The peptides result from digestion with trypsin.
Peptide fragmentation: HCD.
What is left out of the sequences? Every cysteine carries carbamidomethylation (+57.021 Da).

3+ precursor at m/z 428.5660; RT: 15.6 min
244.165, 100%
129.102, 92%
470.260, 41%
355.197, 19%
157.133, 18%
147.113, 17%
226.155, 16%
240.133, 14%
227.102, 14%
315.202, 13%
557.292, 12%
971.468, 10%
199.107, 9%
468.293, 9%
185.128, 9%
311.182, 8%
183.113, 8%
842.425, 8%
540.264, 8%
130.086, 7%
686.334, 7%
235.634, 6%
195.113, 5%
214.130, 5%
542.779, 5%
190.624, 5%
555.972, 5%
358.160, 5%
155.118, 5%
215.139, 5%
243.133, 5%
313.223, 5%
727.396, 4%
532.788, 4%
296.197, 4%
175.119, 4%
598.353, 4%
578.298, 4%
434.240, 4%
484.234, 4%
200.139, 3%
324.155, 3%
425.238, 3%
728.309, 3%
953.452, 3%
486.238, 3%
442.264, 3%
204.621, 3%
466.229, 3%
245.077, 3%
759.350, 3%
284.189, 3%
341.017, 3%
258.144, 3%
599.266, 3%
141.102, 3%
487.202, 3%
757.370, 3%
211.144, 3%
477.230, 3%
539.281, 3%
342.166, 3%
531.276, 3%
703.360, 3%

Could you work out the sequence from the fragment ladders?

Since the precursor at m/z 428.5660 has charge 3+, its neutral mass is 1282.676 Da.

y series, C-terminal residue first, counted from water plus a proton (19.018):
y1 147.113: +128.095 = K
y2 244.165: +97.052 = P
y4 470.260: +226.095 = a gap (could be E + P, in either order)
y5 598.353: +128.093 = K
y6 727.396: +129.043 = E
y7 842.425: +115.029 = D
y8 971.468: +129.043 = E
Remaining mass between the last y ion and MH+: 312.22 = perhaps R + R

b ions: N-terminus first, starting mass one proton (1.007):
b2 200.139: +199.132 = a gap (could be A + K, in either order)
b3 313.223: +113.084 = L/I
b4 442.264: +129.041 = E
b5 557.292: +115.028 = D
b6 686.334: +129.042 = E

Sequence with mass gaps: [gap 199.132]LEDEK[gap 226.095]PK. L stands for leucine or isoleucine, which have the same mass.

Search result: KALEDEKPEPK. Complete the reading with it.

- KA: calculated 199.132, observed 199.132
- PE: calculated 226.095, observed 226.095
Its calculated mass is 1282.677 Da, and the precursor gives 1282.676.

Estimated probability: 0.99
Interpreted peaks: y1-H2O = 129.102; y1-NH3 = 130.086; y1 = 147.113; internal AL-CO = 157.133; b2-NH3 = 183.113; internal AL = 185.128; internal PE-CO = 199.107; b2 = 200.139; internal LE-CO = 215.139; y2-H2O = 226.155; internal PE = 227.102; y4++ = 235.634; internal EK-H2O = 240.133; internal LE = 243.133; y2 = 244.165; internal ED = 245.077; internal EK = 258.144; b3-NH3 = 296.197; b3 = 313.223; internal PEP = 324.155; y3-H2O = 355.197; internal LED = 358.160; b4-NH3 = 425.238; b4 = 442.264; y4 = 470.260; y8-H2O++ = 477.230; y8++ = 486.238; internal LEDE = 487.202; b5-H2O = 539.281; b5-NH3 = 540.264; y9++ = 542.779; b5 = 557.292; y10++ = 578.298; y5 = 598.353; b6 = 686.334; y6 = 727.396; y7 = 842.425; y8-H2O = 953.452; y8 = 971.468